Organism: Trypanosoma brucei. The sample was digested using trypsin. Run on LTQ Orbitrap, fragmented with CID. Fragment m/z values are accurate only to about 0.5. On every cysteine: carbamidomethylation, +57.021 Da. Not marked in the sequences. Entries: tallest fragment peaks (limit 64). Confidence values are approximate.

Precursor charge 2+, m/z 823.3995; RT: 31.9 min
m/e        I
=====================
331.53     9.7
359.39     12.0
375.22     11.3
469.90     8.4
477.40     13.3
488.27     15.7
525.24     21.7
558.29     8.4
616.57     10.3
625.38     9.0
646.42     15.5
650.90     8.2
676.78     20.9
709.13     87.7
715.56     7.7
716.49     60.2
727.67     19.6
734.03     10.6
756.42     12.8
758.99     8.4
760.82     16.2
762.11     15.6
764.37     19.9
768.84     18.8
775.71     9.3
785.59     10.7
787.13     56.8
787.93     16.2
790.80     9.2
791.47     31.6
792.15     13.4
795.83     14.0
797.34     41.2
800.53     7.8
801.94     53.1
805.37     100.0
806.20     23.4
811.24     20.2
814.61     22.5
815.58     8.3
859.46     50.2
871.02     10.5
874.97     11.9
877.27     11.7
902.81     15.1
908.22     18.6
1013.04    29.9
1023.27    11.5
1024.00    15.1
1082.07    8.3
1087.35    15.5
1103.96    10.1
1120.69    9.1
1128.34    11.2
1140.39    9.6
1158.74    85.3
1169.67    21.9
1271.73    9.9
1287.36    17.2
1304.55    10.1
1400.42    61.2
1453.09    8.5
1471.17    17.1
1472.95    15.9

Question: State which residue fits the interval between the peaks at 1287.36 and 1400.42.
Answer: With a residue mass of 113.08, leucine or isoleucine (L/I) matches the gap of 113.06.

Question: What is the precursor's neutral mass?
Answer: 1644.784 Da, i.e. (m/z − 1.00728) × 2.

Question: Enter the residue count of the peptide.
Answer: 14 residues in total.

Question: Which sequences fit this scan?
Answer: DVCIADLDQQEIAR, high

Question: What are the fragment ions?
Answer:
359.39	y3
859.46	y7
1087.35	y9
1158.74	y10
1271.73	y11
716.49	y12^2+
375.22	b3
787.13	b7
1287.36	b11
1400.42	b12
1140.39	b10-18
488.27	y4 or b4
814.61	precursor-18^2+
787.93	b7 isotope